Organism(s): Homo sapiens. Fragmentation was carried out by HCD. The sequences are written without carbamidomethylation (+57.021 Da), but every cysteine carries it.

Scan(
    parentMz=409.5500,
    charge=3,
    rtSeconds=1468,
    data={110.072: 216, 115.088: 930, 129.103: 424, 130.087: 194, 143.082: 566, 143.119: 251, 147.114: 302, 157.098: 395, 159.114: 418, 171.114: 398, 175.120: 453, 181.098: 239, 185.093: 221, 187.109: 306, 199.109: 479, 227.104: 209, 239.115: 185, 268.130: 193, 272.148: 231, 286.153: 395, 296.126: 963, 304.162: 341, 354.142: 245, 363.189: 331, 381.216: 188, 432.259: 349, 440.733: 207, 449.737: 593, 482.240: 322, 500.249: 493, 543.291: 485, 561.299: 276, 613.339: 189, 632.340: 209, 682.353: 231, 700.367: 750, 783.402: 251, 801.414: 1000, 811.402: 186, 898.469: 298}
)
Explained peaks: y1 (147.114), y3 (363.189), y4 (500.249), y5 (613.339), y6 (700.367), y7 (801.414), y8 (898.469), y8^2 (449.737), b2 (143.082), y1-18 (129.103), y1-17 (130.087), y4-18 (482.240), y6-18 (682.353), y7-18 (783.402), y8-18^2 (440.733), a2 (115.088), int AV-28 (143.119), int SP-28 (157.098), int VS-28 (159.114), int AV (171.114), int PT-18 (181.098), int SP (185.093), int VS (187.109), int PT (199.109), int HT (239.115), int HTD (354.142), immonium H (110.072)
Proposed peptide: AAVSPTSIHTDK
Conf.: good
Calculated monoisotopic mass: 1225.6303 Da | Intensity explained: 70% | Cleavages seen: 8 of 11 | Protein: Transcription factor SOX-5 (SOX5, P35711) | Species: Homo sapiens | Residues whose order the peaks leave open: V3-S4, T10-D11